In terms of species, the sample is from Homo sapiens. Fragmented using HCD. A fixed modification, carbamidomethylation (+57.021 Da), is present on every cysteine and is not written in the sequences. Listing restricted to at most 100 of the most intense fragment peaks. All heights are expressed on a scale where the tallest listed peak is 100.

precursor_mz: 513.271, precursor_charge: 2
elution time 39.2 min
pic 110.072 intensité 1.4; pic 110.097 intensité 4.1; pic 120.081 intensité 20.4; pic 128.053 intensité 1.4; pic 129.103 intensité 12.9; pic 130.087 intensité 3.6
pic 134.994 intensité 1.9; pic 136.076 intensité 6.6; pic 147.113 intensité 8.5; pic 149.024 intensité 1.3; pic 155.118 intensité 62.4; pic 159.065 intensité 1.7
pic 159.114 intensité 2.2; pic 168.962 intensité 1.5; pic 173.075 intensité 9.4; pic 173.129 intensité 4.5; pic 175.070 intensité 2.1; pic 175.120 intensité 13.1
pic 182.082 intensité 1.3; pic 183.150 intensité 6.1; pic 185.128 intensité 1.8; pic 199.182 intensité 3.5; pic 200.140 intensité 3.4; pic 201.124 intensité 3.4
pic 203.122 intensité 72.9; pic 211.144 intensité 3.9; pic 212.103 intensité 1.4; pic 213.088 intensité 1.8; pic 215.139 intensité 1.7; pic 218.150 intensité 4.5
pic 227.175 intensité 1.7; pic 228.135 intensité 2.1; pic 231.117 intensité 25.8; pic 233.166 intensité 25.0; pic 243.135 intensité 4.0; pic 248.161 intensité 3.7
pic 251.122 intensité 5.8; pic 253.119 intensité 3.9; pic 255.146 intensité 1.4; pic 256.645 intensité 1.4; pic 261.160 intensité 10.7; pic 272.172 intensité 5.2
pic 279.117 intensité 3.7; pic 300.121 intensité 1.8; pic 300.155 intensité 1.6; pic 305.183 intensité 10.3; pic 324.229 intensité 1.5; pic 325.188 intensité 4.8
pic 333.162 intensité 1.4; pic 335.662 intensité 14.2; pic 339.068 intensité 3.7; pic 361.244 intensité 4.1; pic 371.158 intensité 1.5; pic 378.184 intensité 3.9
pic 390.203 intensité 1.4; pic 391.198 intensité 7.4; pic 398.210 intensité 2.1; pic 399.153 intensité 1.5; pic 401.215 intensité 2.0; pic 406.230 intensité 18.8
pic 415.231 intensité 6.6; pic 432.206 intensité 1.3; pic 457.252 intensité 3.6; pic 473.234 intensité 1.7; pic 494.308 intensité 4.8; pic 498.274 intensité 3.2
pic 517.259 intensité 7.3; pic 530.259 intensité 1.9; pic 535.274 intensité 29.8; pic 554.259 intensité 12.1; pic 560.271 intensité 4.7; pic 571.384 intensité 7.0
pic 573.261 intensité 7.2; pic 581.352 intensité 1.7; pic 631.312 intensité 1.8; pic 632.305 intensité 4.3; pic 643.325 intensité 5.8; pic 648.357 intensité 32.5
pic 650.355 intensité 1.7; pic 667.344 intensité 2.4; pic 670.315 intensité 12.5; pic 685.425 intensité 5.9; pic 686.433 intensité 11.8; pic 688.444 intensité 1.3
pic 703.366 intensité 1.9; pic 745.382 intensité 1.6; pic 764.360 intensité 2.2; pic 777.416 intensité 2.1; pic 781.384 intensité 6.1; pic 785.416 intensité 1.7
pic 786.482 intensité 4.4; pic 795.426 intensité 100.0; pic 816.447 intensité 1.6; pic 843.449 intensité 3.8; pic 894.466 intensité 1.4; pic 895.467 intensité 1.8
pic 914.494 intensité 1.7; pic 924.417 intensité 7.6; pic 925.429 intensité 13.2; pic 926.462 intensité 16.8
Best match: VMFIETSAK
ID confidence: 99%
Mods: none
Elemental formula: C46H76N10O14S
Matched intensity: 55%
Bonds covered: 8 of 8
Stretches of unproven order: none
Peak identities: 147.113 (y1), 218.150 (y2), 305.183 (y3), 406.230 (y4), 535.274 (y5), 648.357 (y6), 795.426 (y7), 926.462 (y8), 231.117 (b2), 378.184 (b3), 129.103 (y1-H2O), 130.087 (y1-NH3), 200.140 (y2-H2O), 201.124 (y2-NH3), 517.259 (y5-H2O), 777.416 (y7-H2O), 203.122 (a2), 215.139 (int. IE-CO), 233.166 (int. FI-CO), 243.135 (int. IE), 251.122 (int. MF-CO), 261.160 (int. FI), 279.117 (int. MF), 390.203 (int. FIE), 120.081 (immonium F)